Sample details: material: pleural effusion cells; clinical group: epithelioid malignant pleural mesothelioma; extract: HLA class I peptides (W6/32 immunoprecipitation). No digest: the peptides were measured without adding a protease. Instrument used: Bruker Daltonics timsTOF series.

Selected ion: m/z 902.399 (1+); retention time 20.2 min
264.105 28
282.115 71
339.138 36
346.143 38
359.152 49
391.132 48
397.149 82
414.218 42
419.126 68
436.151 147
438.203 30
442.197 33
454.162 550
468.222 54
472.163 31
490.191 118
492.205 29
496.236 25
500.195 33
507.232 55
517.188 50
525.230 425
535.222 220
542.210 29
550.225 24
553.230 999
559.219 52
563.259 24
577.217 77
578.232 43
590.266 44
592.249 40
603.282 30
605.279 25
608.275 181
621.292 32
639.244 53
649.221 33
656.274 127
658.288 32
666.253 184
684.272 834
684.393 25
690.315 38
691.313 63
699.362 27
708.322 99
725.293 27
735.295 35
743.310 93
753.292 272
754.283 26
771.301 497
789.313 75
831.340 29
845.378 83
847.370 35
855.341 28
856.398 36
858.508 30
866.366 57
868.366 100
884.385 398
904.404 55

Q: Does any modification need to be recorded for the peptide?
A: No, none to report.

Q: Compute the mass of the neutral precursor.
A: 901.392 Da, the result of (m/z minus 1.00728) times 1.

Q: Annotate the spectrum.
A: y6 621.29; y7 +S 708.32; y8 +H 845.38; b3 +GHS 282.12; b4 +G 339.14; b5 +D 454.16; b6 +V 553.23; b7 +M 684.27; b8 +S 771.30; y6-H2O 603.28; y7-H2O 690.32; b5-H2O 436.15; b6-H2O 535.22; b7-H2O 666.25; b8-H2O 753.29; a6 525.23; a7 656.27; a8 743.31; precursor-H2O 884.39; int(DVM) 346.14; int(SGDV) 359.15; int(HSGD) 397.15; b8-H2O 13C 754.28

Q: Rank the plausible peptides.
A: GHSGDVMSL
Probability: 0.99
Alternative assignments: nothing close

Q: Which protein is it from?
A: Guanine nucleotide-binding protein G(I)/G(S)/G(T) subunit beta-2 (GNB2, P62879), residues 182 to 190 (not unique: other genes encoding it, 1).

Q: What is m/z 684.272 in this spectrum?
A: m/z 684.272 is identified as b7, representing the first 7 residues (GHSGDVM), charge 1+.

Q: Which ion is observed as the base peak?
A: That's b6 at m/z 553.230, in other words the first 6 residues (GHSGDV), charge 1+.